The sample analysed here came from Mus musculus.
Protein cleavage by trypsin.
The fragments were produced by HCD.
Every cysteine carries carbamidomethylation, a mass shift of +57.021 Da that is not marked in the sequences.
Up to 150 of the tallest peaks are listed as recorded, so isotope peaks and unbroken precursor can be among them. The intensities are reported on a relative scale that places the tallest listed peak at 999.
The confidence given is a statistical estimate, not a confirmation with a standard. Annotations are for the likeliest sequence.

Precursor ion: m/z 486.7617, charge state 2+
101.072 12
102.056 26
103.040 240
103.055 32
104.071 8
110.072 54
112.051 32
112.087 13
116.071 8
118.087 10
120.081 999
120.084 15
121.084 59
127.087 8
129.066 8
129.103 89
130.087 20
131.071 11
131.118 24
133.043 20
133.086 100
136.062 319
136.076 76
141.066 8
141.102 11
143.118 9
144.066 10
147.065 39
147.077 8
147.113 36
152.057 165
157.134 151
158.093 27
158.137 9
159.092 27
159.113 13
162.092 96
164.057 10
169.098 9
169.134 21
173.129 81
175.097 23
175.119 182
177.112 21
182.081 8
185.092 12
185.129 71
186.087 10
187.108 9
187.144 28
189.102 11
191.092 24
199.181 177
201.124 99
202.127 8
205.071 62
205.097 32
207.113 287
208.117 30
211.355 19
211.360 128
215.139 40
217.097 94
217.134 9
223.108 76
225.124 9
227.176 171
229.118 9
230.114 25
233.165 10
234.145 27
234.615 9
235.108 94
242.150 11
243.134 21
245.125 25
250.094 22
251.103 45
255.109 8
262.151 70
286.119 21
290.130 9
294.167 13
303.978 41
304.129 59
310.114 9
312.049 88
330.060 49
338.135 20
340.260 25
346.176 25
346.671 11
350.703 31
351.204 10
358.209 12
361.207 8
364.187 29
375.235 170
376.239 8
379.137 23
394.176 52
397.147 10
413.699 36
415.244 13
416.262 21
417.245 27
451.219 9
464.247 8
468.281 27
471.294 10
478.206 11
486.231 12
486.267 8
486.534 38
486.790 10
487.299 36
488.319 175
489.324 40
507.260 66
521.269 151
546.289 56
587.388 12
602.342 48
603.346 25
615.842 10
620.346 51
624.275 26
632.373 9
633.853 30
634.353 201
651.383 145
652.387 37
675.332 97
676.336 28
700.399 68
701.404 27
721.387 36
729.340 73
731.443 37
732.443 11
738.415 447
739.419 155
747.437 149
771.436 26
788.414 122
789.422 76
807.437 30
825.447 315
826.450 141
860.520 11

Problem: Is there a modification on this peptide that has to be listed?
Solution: Modifications to report: none.

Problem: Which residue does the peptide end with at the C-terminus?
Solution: Arginine, written R.

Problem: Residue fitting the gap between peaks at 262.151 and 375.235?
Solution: Subtraction gives 113.084, which matches the residue mass of leucine or isoleucine (L/I) (113.084).

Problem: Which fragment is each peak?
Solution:
- y_1, 175.119
- y_2, 262.151
- y_3, 375.235
- y_5, 651.383
- y_6, 738.415
- y_7, 825.447
- b_2, 235.108
- y_1-NH3, 158.093
- y_2-NH3, 245.125
- y_3-NH3, 358.209
- y_4-NH3, 471.294
- y_5-NH3, 634.353
- y_6-NH3, 721.387
- y_7-H2O, 807.437
- b_2-H2O, 217.097
- b_3-H2O, 304.129
- a_2, 207.113
- LS-CO internal, 173.129
- LS internal, 201.124
- SY-CO internal, 223.108
- SY internal, 251.103
- SSY internal, 338.135
- SYL-H2O internal, 346.176
- SYL internal, 364.187
- SSYL internal, 451.219
- imm R-NH3, 112.087
- imm F, 120.081
- imm Y, 136.076
- imm F+i, 121.084
- LS internal+i, 202.127
- a_2+i, 208.117
- y_3+i, 376.239
- y_5+i, 652.387
- y_6+i, 739.419
- y_7+i, 826.450

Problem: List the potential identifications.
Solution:
1) FSSYLLSR (99%)
Likely interfering peptide: LLIIGTTSR, 2+, precursor 487.31. Ions: b_2 227.176, b_3 340.260, y_4 464.247, y_5 521.269, y_7 747.437, y_8 860.520